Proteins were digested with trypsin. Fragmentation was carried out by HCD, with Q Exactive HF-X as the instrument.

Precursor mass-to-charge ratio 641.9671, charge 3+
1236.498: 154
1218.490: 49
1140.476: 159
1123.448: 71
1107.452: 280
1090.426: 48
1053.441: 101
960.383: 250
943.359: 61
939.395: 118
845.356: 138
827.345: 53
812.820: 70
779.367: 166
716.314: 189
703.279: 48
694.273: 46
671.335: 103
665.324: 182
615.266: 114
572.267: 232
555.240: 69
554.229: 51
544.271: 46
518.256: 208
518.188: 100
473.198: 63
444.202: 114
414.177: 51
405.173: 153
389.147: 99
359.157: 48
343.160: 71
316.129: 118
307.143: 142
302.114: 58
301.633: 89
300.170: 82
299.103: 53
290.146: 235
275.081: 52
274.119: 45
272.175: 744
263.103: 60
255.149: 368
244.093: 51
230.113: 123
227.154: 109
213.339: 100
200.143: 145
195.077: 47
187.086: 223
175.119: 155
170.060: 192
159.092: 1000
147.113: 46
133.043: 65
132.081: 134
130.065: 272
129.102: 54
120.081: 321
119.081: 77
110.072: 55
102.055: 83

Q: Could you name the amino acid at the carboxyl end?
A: Arginine, R.

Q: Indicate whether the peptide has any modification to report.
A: Yes, the following: carbamidomethylation on C10.

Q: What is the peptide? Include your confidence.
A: {"TQENVVLSNC[Carbamidomethyl]NFLDDR": 0.99}

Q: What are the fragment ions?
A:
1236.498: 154 ?
1218.490: 49 ?
1140.476: 159 y9
1123.448: 71 y9-NH3
1107.452: 280 ?
1090.426: 48 ?
1053.441: 101 y8
960.383: 250 ?
943.359: 61 ?
939.395: 118 y7
845.356: 138 ?
827.345: 53 ?
812.820: 70 ?
779.367: 166 y6
716.314: 189 ?
703.279: 48 ?
694.273: 46 ?
671.335: 103 b6
665.324: 182 y5
615.266: 114 ?
572.267: 232 b5
555.240: 69 b5-NH3
554.229: 51 ?
544.271: 46 a5
518.256: 208 y4
518.188: 100 ?
473.198: 63 b4
444.202: 114 ?
414.177: 51 ?
405.173: 153 y3
389.147: 99 ?
359.157: 48 b3
343.160: 71 internal ENV
316.129: 118 ?
307.143: 142 ?
302.114: 58 ?
301.633: 89 ?
300.170: 82 ?
299.103: 53 ?
290.146: 235 y2
275.081: 52 ?
274.119: 45 ?
272.175: 744 ?
263.103: 60 ?
255.149: 368 ?
244.093: 51 ?
230.113: 123 b2
227.154: 109 ?
213.339: 100 ?
200.143: 145 ?
195.077: 47 ?
187.086: 223 ?
175.119: 155 y1
170.060: 192 ?
159.092: 1000 ?
147.113: 46 ?
133.043: 65 immonium C(cam)
132.081: 134 ?
130.065: 272 ?
129.102: 54 ?
120.081: 321 immonium F
119.081: 77 ?
110.072: 55 ?
102.055: 83 immonium E

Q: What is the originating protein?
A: Cystatin domain-containing protein (XELAEV_18029648mg, A0A974HHY9), residues 226 to 241; the same sequence is also encoded elsewhere (other genes: 3).

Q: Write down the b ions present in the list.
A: b2, b3, b4, b5 and b6.